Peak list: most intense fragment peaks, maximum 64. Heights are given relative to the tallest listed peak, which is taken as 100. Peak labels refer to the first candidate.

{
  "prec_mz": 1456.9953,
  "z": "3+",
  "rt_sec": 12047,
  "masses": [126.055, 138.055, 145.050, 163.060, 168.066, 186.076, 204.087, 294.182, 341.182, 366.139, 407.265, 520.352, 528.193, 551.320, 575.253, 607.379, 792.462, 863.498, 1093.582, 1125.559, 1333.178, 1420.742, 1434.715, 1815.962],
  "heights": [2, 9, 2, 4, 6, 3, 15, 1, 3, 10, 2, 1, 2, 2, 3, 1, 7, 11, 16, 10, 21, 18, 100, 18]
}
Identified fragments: 1434.715 Y1^2, 1333.178 Y0^2, 1093.582 y10, 204.087 oxonium HexNAc, 863.498 y8, 366.139 oxonium HexHexNAc, 1125.559 b10, 138.055 oxonium HexNAc fragment, 792.462 y7, 168.066 oxonium HexNAc-2H2O, 186.076 oxonium HexNAc-H2O, 575.253 b5, 341.182 int. PDK, 551.320 int. PDKPI, 407.265 y3, 528.193 oxonium Hex2HexNAc, 607.379 y5, 520.352 y4, 294.182 y2
Putative IDs: {"IETC[Carbamidomethyl]APDKPISFNVTEAGQSILFK carrying about 1703 Da of N-glycan of unsettled composition, taking the precursor as the M+1 isotope peak": "90%"}
Precursor neutral mass: 4367.964 Da

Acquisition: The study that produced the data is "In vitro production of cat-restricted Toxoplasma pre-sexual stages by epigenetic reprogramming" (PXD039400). Organisms in this study: Homo sapiens and Toxoplasma gondii RH. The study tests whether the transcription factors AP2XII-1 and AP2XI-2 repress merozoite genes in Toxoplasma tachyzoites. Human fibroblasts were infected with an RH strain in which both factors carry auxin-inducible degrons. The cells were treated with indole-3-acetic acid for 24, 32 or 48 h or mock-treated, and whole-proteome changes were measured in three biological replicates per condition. The sample: strain: RH AP2XII-1 mAID / AP2XI-2 mAID; material: infected human foreskin fibroblast cells; genotype: AP2XII-1 and AP2XI-2 conditional double knockdown (auxin-inducible degron); treatment: indole-3-acetic acid (AP2 depletion); time: 48 h; medium: DMEM with 10% fetal bovine serum. Cleavage enzyme: trypsin. MS/MS acquired on Q Exactive HF.